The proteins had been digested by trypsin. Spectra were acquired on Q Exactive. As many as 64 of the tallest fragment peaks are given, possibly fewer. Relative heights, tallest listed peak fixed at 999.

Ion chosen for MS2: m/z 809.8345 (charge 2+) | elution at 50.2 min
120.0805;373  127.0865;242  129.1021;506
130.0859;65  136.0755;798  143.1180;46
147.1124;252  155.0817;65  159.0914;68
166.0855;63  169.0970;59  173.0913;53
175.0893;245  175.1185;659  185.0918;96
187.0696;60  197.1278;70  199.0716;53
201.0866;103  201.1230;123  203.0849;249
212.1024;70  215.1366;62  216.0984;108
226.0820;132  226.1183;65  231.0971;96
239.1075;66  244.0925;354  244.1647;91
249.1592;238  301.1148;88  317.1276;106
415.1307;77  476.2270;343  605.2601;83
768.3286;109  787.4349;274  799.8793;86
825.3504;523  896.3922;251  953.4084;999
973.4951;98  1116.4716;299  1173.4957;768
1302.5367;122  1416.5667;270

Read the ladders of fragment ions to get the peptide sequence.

Precursor m/z = 809.8345, charge = 2+, neutral mass = 1617.654 Da.

Beginning at water plus a proton (19.018), read the y ions from the C-terminus:
y1 175.1185: +156.1007 = R
y3 476.2270: +301.1085 = a mass that would fit D + W
y4 605.2601: +129.0331 = E
y5 768.3286: +163.0685 = Y
y6 825.3504: +57.0218 = G
y7 896.3922: +71.0418 = A
y8 953.4084: +57.0162 = G
y9 1116.4716: +163.0632 = Y
y10 1173.4957: +57.0241 = G
y11 1302.5367: +129.0410 = E
y12 1416.5667: +114.0300 = N
Going from the last y ion to the whole peptide (MH+): 202.10 = a mass that would fit A + M, or T + T

b ions, from the N-terminus, starting at a proton (1.007):
b2 203.0849: +202.0776 = a mass that would fit A + M, or D + S, or T + T
b3 317.1276: +114.0427 = N

Result: {202.0776}NEGYGAGYE{301.1085}R, incomplete where a mass is shown.

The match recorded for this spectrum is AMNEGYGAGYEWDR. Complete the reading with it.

AM weighs 202.078, for the gap of 202.0776.
WD weighs 301.106, for the gap of 301.1085.
Its calculated mass is 1617.652 Da, and the precursor gives 1617.654.

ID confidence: 0.99
Peak assignments:
175.1185 → y1 +R
476.2270 → y3 +WD
605.2601 → y4 +E
768.3286 → y5 +Y
825.3504 → y6 +G
896.3922 → y7 +A
953.4084 → y8 +G
1116.4716 → y9 +Y
1173.4957 → y10 +G
1302.5367 → y11 +E
1416.5667 → y12 +N
203.0849 → b2 +AM
317.1276 → b3 +N
175.0893 → a2
187.0696 → internal-EG
216.0984 → internal-NE-CO
226.0820 → internal-NE-H2O
244.0925 → internal-NE
301.1148 → internal-NEG
136.0755 → immonium Y
159.0914 → immonium W